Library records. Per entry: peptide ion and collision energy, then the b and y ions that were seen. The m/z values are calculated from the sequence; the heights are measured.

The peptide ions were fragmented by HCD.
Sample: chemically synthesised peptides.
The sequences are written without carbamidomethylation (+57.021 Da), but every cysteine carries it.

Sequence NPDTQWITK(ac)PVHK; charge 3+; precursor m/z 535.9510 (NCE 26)
147.11 5 y1
212.10 5 b2
240.65 5 y4++
284.17 7 y2
325.70 4 y5++
327.13 2 b3
376.23 23 y6++
383.24 1 y3
428.18 3 b4
432.77 15 y7++
480.29 42 y4
525.81 17 y8++
556.24 16 b5
589.84 2 y9++
640.36 5 y10++
650.40 18 y5
697.88 10 y11++
742.32 31 b6
746.40 13 y12++
751.45 100 y6
855.40 5 b7
864.53 14 y7
956.45 1 b8
1050.61 5 y8

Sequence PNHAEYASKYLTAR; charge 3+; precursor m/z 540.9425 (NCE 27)
175.12 8 y1
212.10 28 b2
246.16 3 y2
312.18 6 y5++
347.20 24 y3
349.16 13 b3
356.66 4 b6++
376.23 11 y6++
392.17 3 b7++
419.74 9 y7++
435.69 1 b8++
455.26 6 y8++
460.29 49 y4
499.74 14 b9++
536.79 26 y9++
549.24 18 b5
581.27 13 b10++
601.31 12 y10++
623.35 100 y5
636.83 51 y11++
705.36 94 y12++
712.30 10 b6
723.85 1 b13++
751.45 10 y6
762.38 31 y13++
783.34 19 b7
838.48 14 y7
870.37 20 b8
909.52 5 y8
998.47 4 b9
1072.58 4 y9
1201.62 5 y10
1272.66 3 y11

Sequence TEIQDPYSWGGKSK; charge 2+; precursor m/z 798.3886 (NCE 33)
147.11 3 y1
231.10 91 b2
234.14 8 y2
344.18 17 b3
362.24 3 y3
419.26 6 y4
472.24 4 b4
476.28 21 y5
505.26 7 y9++
562.77 3 y10++
587.27 7 b5
626.80 3 y11++
662.36 14 y6
683.34 8 y12++
747.86 2 y13++
749.39 21 y7
847.38 1 b7
912.46 8 y8
1009.51 100 y9
1124.54 35 y10
1252.60 14 y11
1365.68 9 y12

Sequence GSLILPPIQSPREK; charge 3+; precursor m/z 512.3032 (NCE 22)
258.14 9 b3
371.23 11 b4
477.77 3 y8++
484.31 5 b5
526.30 100 y9++
582.84 61 y10++
639.38 27 y11++
695.92 5 y12++
954.54 2 y8
1051.59 1 y9

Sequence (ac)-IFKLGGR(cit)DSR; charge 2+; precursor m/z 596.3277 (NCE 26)
175.12 7 y1
262.15 83 y2
303.17 5 b2
377.18 8 y3
431.27 11 b3
445.25 29 y8++
518.78 60 y9++
544.35 36 b4
591.28 15 y5
648.31 100 y6
761.39 89 y7
889.48 20 y8
930.50 36 b8
1036.55 3 y9

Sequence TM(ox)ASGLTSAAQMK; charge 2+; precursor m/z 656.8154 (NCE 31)
147.11 5 y1
249.09 76 b2
278.15 10 y2
320.13 26 b3
406.21 11 y3
407.16 7 b4
464.18 2 b5
477.25 15 y4
548.29 10 y5
577.27 3 b6
606.29 3 y12++
635.32 24 y6
736.37 44 y7
849.45 14 y8
906.47 45 y9
993.50 59 y10
1035.48 1 b11
1064.54 100 y11